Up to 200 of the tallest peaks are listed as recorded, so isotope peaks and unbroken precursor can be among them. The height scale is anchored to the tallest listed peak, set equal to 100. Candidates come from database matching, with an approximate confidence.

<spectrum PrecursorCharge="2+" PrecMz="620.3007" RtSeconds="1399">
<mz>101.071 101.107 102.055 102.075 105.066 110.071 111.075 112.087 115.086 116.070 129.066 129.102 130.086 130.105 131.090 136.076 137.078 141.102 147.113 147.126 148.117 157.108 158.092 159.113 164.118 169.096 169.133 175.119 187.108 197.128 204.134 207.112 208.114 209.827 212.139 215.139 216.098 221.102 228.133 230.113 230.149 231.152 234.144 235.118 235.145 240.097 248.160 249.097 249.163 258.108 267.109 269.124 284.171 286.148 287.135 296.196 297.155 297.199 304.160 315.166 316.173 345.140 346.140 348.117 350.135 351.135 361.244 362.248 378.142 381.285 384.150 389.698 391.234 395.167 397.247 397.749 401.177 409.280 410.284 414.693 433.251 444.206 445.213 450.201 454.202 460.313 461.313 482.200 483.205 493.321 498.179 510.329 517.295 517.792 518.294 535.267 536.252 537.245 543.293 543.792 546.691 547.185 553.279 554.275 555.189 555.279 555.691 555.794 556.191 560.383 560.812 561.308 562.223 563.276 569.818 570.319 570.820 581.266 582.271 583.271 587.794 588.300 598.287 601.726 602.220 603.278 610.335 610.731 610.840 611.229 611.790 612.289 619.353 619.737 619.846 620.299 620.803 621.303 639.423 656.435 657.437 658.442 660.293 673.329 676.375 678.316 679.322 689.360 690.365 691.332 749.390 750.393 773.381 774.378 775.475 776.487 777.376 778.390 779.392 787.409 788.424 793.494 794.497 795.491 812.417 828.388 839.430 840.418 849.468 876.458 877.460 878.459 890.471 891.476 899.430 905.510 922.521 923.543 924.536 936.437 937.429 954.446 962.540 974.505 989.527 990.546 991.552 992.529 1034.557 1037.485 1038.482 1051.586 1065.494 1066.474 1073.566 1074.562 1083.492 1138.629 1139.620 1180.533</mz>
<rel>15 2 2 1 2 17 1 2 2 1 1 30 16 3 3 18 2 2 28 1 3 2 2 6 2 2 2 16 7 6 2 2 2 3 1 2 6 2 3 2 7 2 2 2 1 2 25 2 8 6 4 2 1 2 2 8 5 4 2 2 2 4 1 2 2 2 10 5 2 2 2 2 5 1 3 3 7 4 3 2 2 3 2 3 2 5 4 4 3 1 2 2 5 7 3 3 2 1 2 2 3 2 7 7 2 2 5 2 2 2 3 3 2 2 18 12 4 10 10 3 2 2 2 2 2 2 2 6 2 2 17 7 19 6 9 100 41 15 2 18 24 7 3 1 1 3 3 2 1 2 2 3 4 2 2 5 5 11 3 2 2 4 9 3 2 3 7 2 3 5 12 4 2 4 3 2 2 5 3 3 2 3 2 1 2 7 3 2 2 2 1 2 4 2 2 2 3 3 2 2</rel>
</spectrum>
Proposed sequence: REDSATLYER
Certainty: very high, 99%
Could also be: nothing close
Mods: none | Theoretical neutral mass: 1238.5891 Da | Precursor mass error: -1.8 ppm | Matched intensity: 28% | Backbone bonds with an ion: 7 of 9 | Protein match: Dimethylglycine dehydrogenase, mitochondrial (Dmgdh, Q9DBT9) | Protein positions: 681-690 | Protein's organism: Mus musculus | Measured neutral mass: 1238.587 Da
Fragment ions:
y1: 175.119
y2: 304.160
y7: 839.430
y8: 954.446
y9: 1083.492
b2: 286.148
b3: 401.177
b6: 660.293
b7: 773.381
b8: 936.437
b9: 1065.494
y1-H2O: 157.108
y1-NH3: 158.092
y2-NH3: 287.135
y3-NH3: 450.201
y4-NH3: 563.276
y9-NH3: 1066.474
b2-NH3: 269.124
b3-NH3: 384.150
a9: 1037.485
parent-NH3++: 611.790
parent++: 620.299
immonium E: 102.055
immonium R-NH3: 112.087
immonium Y: 136.076
immonium Y isotope: 137.078
parent-NH3++ isotope: 612.289
parent++ isotope: 620.803
parent++ 2nd isotope: 621.303
b7 isotope: 774.378
a9 isotope: 1038.482
Apparently also in the isolation window: VSQEHPVVLTK [z=2] - y1 147.113, b2 187.108, y2 248.160, b3 315.166, y3 361.244, b4 444.206, y4 460.313, b5 581.266, y6 656.435, b6 678.316, y7 793.494, b8 876.458

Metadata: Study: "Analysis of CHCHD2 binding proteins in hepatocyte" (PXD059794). The origin of the sample is Mus musculus. Sample details: material: primary hepatocytes; genotype: overexpression of human CHCHD2 (adenovirus); extract: co-immunoprecipitation eluate. The enzyme used for digestion was trypsin. Data were collected on Q Exactive HF.